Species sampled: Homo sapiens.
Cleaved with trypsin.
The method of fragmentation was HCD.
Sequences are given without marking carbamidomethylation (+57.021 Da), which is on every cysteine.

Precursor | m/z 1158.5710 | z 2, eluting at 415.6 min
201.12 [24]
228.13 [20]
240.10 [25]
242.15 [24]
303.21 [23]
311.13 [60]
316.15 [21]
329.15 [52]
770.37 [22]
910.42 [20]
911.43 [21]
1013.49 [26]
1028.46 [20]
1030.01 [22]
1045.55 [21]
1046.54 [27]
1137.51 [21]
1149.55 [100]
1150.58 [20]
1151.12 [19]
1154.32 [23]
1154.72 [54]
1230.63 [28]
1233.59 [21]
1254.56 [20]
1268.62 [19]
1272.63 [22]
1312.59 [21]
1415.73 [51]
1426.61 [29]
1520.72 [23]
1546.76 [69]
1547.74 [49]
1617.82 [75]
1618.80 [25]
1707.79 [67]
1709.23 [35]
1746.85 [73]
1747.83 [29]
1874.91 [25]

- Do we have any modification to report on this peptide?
  Yes, namely deamidation on Q13.

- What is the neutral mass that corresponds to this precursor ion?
  Mass (neutral) 2315.127 Da, computed as (m/z − 1.00728) × 2.

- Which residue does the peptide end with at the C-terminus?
  Lysine (K).

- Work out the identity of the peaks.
  y2 = 303.21, y8 = 1045.55, y11 = 1415.73, y12 = 1546.76, y13 = 1617.82, y14 = 1746.85, y15 = 1874.91, y17 2+ = 1030.01, b3 = 329.15, b7 = 770.37, b2-H2O = 240.10, b3-H2O = 311.13, b11-NH3 = 1254.56, p-H2O 2+ = 1149.55, int. LQ = 242.15

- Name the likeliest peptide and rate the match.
  1. EQALQEAMEQLEQ[Deamidated]LELERK 0.95

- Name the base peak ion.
  Peak at m/z 1149.55, assigned p-H2O 2+: the whole peptide after loss of water.